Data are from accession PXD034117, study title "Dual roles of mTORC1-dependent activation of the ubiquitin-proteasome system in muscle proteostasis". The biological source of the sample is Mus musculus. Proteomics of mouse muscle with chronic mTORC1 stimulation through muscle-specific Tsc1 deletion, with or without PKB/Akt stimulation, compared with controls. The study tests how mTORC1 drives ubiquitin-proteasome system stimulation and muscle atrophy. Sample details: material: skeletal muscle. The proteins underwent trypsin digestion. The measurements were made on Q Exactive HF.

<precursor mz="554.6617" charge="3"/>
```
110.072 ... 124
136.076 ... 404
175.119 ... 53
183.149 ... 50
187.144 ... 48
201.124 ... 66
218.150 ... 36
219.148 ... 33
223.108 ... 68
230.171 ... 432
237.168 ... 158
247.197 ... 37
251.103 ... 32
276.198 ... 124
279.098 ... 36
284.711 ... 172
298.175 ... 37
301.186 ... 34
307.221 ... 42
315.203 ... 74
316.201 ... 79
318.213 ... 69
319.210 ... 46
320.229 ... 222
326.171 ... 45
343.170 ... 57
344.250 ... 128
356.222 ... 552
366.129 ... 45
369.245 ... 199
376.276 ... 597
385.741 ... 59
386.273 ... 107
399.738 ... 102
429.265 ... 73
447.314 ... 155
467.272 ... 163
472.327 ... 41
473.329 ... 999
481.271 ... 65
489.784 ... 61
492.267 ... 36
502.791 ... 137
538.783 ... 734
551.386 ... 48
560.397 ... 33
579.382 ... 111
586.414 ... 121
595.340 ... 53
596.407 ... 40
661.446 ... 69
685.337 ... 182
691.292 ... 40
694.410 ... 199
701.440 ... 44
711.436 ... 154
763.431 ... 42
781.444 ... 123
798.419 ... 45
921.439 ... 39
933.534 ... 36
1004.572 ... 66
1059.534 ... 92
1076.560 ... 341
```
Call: [TMT6plex]-RPIDSYDLPK[TMT6plex], near certain
Modified residues: a TMT 6/10/11-plex tag on the N-terminus and a TMT 6/10/11-plex tag on K10
Precursor error: +4.7 ppm
Intensity explained: 65%
Backbone bonds with an ion: 8 of 9
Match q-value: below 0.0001
Protein: LIM domain only 7 (Lmo7, A0AAQ4VMW3)
Location: 1433-1442
Organism: Mus musculus
Precursor neutral mass: 1660.963 Da
Stretches of unproven order: P2-I3
Labelled peaks: 136.076 = immonium Y | 223.108 = int SY-CO | 230.171 = cleaved tag | 237.168 = y2²⁺ | 251.103 = int SY | 279.098 = int YD | 326.171 = int PID | 356.222 = b4²⁺ | 366.129 = int DSY | 376.276 = y1 | 386.273 = b1 | 399.738 = b5²⁺ | 473.329 = y2 | 481.271 = b6²⁺ | 538.783 = b7²⁺ | 579.382 = b3-NH3 | 586.414 = y3 | 596.407 = b3 | 691.292 = int PIDSYD | 694.410 = b4-NH3 | 701.440 = y4 | 711.436 = b4 | 781.444 = b5-NH3 | 933.534 = y6-H2O | 1059.534 = b7-NH3 | 1076.560 = b7